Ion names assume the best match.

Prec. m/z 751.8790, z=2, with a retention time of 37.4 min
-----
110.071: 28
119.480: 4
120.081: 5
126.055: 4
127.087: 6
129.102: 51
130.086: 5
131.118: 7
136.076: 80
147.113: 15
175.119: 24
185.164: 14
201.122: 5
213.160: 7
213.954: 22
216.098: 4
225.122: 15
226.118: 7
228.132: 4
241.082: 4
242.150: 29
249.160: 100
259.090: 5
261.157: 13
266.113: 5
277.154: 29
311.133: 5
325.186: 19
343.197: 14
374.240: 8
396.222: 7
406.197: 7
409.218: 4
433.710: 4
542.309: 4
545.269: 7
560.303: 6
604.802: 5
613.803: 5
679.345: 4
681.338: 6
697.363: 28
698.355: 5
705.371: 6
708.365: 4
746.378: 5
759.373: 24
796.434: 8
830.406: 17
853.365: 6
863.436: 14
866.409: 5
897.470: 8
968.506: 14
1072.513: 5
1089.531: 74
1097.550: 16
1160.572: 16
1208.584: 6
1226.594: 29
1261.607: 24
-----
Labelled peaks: 147.11 is y1 +K, 261.16 is y2 +N, 374.24 is y3 +L, 560.30 is y5 +AD, 697.36 is y6 +H, 796.43 is y7 +V, 897.47 is y8 +T, 968.51 is y9 +A, 1097.55 is y10 +E, 1226.59 is y11 +E, 613.80 is y11 2+, 277.15 is b2 +YI, 406.20 is b3 +E, 129.10 is y1-H2O, 130.09 is y1-NH3, 679.35 is y6-H2O, 1208.58 is y11-H2O, 604.80 is y11-H2O 2+, 249.16 is a2, 201.12 is internal TV, 228.13 is internal LN, 241.08 is internal EE-H2O, 259.09 is internal EE, 409.22 is internal ATVH, 110.07 is H immonium, 136.08 is Y immonium
First choice: YIEEATVHADLNK
How sure: 0.99
Mods: none | Elemental formula: C66H103N17O23 | Calculated monoisotopic mass: 1501.7413 Da

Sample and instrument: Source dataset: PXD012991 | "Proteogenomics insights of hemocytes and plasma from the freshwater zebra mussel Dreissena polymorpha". The biological source of the sample is Dreissena polymorpha. Proteolysis was carried out with trypsin. Instrument for these spectra: Q Exactive.